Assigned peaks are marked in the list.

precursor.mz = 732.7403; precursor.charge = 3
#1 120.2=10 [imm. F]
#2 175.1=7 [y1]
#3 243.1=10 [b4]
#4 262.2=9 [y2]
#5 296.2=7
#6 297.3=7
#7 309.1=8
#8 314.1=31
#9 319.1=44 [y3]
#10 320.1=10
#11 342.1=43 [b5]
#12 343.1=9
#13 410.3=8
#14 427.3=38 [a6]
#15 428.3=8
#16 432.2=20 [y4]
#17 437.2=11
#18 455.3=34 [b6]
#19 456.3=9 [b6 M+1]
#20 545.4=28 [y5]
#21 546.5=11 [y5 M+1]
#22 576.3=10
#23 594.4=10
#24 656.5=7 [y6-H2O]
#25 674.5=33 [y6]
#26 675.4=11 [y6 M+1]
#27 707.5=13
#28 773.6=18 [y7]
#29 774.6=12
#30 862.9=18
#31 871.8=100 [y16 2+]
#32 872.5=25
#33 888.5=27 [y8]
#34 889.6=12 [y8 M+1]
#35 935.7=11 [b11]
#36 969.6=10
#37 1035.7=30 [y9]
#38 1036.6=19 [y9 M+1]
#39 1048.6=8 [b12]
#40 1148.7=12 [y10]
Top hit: GAGGVIPPNATLIFDVELIGSR
P(correct): 99%
Modified residues: none
Molecular formula: C99H162N26O30
Mass error: +1.8 ppm
Bond coverage: 14 of 21
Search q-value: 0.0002
From protein: Peptidyl-prolyl cis-trans isomerase (Mchl_5109, B7KU82)
Species: Methylorubrum extorquens
Order taken from the database: G1-G4, P7-T11

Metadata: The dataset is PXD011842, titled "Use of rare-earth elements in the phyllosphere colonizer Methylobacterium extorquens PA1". The biological source of the sample is Methylorubrum extorquens PA1. The digesting enzyme was trypsin. Mass spectrometer Orbitrap Fusion, fragmentation HCD. Expect fragment mass errors of up to 0.5 m/z.